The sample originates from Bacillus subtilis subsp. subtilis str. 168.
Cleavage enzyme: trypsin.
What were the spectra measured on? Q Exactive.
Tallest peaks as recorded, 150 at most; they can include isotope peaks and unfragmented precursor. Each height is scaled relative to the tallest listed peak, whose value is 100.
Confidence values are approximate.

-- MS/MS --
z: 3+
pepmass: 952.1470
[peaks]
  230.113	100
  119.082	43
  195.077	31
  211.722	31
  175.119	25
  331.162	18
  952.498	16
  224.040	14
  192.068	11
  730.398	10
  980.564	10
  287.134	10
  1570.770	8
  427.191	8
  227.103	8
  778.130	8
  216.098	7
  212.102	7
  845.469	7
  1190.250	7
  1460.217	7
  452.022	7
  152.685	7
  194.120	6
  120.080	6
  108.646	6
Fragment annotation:
y1	175.119
b2-18	212.102
int. TN	216.098
int. PE	227.103
b2	230.113
int. TGQ	287.134
b3	331.162
b4-18	427.191
y6	730.398
y8	980.564
y14	1570.770
Proposed peptide: TQTNPETGQTIISGM(+15.99)GELHLDIIVDR (prob. 0.60); else something else (prob. 0.40)
Measured neutral mass: 2853.419 Da